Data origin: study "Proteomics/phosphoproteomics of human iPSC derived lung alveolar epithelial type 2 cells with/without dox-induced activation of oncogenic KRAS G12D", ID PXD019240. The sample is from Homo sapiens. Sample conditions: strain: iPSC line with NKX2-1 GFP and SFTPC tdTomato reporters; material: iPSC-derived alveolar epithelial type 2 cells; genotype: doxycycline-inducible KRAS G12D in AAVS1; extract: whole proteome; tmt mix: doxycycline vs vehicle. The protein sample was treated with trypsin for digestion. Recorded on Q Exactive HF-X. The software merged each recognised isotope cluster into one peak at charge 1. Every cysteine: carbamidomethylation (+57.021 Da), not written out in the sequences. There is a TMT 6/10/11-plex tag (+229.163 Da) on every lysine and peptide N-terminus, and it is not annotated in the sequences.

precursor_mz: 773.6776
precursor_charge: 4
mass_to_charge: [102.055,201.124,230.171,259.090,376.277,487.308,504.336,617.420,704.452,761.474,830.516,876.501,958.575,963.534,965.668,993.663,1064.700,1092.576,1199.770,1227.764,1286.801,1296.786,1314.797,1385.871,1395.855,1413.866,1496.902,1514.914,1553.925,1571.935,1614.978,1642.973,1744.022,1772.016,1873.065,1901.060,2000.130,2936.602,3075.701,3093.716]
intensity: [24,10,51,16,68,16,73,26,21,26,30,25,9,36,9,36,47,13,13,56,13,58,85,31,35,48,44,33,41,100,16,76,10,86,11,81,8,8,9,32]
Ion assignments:
y1: 376.28
y2: 504.34
y3: 617.42
y4: 704.45
y5: 761.47
y6: 876.50
y7: 963.53
y8: 1092.58
b5: 993.66
b6: 1064.70
b7: 1227.76
b8: 1314.80
b9: 1413.87
b10: 1514.91
b11: 1571.94
b12: 1642.97
b13: 1772.02
b14: 1901.06
b15: 2000.13
y2-17: 487.31
b8-18: 1296.79
b9-18: 1395.86
b10-18: 1496.90
b11-18: 1553.93
a5: 965.67
a7: 1199.77
a8: 1286.80
a9: 1385.87
a12: 1614.98
a13: 1744.02
a14: 1873.07
internal VT: 201.12
imm(E): 102.06
intact tag: 230.17
Call: LVKGHAYSVTGAEEVESN(+0.98)GSLQK - 99%
Modifications: deamidation on N18; Chemical formula: C127[13C]12H226N31[15N]3O44; Error: +0.2 ppm; Explained intensity: 93%; Backbone bonds with an ion: 18 of 22; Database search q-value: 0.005; From protein: Calpain-2 catalytic subunit (CAPN2, P17655); Neutral mass: 3090.681 Da